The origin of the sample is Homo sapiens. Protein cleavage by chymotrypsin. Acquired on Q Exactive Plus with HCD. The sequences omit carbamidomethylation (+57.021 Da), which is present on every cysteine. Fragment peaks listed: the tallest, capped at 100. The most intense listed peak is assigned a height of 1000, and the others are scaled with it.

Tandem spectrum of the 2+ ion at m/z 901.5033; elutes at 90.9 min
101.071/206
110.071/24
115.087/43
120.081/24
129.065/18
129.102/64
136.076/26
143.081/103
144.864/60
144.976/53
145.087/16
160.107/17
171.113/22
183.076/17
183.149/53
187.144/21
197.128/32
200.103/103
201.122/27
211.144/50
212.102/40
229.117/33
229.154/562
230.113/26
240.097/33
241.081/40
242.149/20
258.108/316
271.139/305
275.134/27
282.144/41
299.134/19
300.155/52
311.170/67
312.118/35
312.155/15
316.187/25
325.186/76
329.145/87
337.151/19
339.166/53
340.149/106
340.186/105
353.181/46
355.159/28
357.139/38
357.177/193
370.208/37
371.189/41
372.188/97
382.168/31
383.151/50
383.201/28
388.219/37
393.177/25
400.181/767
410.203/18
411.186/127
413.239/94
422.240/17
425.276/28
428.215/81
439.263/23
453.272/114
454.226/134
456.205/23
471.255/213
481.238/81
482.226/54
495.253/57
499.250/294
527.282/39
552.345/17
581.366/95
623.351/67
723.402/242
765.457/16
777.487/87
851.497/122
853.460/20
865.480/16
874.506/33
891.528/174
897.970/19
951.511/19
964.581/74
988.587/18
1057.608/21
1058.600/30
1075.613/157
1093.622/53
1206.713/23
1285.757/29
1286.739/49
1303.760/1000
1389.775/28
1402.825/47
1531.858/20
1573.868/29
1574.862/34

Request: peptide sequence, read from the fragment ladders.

The precursor at m/z 901.5033 with charge 2+ has a neutral mass of 1800.992 Da.

y fragments, read from the C-terminus, starting with one water and one proton (19.018):
y2 229.154: +210.136 = a gap that fits L/I + P (order open)
y3 316.187: +87.033 = S
y4 413.239: +97.052 = P
y5 527.282: +114.043 = N
y7 723.402: +196.120 = a gap that fits P + V (order open)
y8 851.497: +128.095 = K
y9 964.581: +113.084 = L/I
y10 1093.622: +129.041 = E
y11 1206.713: +113.091 = L/I
y12 1303.760: +97.047 = P
y13 1402.825: +99.065 = V
y14 1531.858: +129.033 = E
Between the last y ion and the whole peptide (MH+): 270.14 = a gap that fits N + R (order open)

b series from the N-terminal end, starting value H+ (1.007):
b2 143.081: +142.074 = maybe A + A
b3 271.139: +128.058 = Q
b4 400.181: +129.042 = E
b5 499.250: +99.069 = V
b ion 951.511: +452.261 = a gap that this step does not resolve
b ion 1389.775: +438.264 = a gap that this step does not resolve
b ion 1573.868: +184.093 = a gap that fits P + S (order open)
Spacing between the final b ion and MH+ minus water: 210.12 = a gap that fits L/I + P (order open)

What the steps support is [142.074 Da]QEVPLELK[196.120 Da]NPS[210.136 Da]; they leave the rest open. L stands for leucine or isoleucine, which have the same mass.

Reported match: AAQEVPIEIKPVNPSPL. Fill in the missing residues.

142.074 Da is AA, whose residues add up to 142.074.
196.120 Da is PV, whose residues add up to 196.121.
210.136 Da is PL, whose residues add up to 210.137.
Calculated mass 1800.999 Da; observed 1800.992 Da.

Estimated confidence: firm, 99%
Matched peaks: 1303.760 y12; 400.181 b4; 229.154 y2; 258.108 int. QE; 271.139 b3; 499.250 b5; 723.402 y7; 471.255 a5; 101.071 immonium Q; 357.177 int. QEV; 1075.613 y10-H2O; 454.226 int. QEVP; 851.497 y8; 453.272 int. PIEI; 340.186 int. PIE; 200.103 int. AQ; 143.081 b2; 372.188 a4; 581.366 int. PIEIK; 413.239 y4; 329.145 int. AQE; 481.238 b5-H2O; 428.215 int. AQEV; 964.581 y9; 311.170 int. PVN; 495.253 int. PVNPS; 482.226 b5-NH3; 1093.622 y10; 339.166 int. QEV-H2O; 211.144 y2-H2O; 1286.739 y12-NH3; 1402.825 y13; 115.087 a2; 282.144 int. PSP; 212.102 int. NP; 527.282 y5; 1574.862 b15 isotope; 229.117 int. EV; 240.097 int. QE-H2O; 197.128 int. VP; 382.168 b4-H2O; 1285.757 y12-H2O; 1573.868 b15; 1389.775 b13; 201.122 int. EV-CO; 230.113 int. QE-CO; 316.187 y3; 439.263 int. KPVN; 1206.713 y11; 1531.858 y14; 299.134 int. NPS; 951.511 b9